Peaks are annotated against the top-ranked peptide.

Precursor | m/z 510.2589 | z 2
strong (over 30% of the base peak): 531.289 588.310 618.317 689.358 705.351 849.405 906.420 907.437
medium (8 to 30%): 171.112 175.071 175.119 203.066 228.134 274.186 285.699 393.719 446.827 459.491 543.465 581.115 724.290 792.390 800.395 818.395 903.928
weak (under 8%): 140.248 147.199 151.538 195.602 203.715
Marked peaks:
ion	m/z
y1 +R	175.119
y2 +V	274.186
y5 +GAE	531.289
y6 +S	618.317
y7 +S	705.351
y8 +S	792.390
y9 +G	849.405
y10 +G	906.420
b2 +LG	171.112
b3 +G	228.134
internal SS	175.071
Top hit: LGGSSSGAEVR
Estimated probability: 0.99
Mods: none | Chemical formula: C40H70N14O17 | Theoretical neutral mass: 1018.5043 Da | Explained intensity: 57% | Bonds covered: 8 of 10 | Source protein: LIM domain only protein 7 (LMO7, Q8WWI1) | Neutral mass: 1018.503 Da | Cleavage: one end was not made by the enzyme | Order taken from the database: G7-E9

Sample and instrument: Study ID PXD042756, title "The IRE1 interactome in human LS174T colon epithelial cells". The biological source of the sample is Homo sapiens. Recorded for this sample: strain: LS174T; material: colon epithelial cell line. For digestion, trypsin was used. Data acquired on Q Exactive. The software merged each recognised isotope cluster into one peak at charge 1.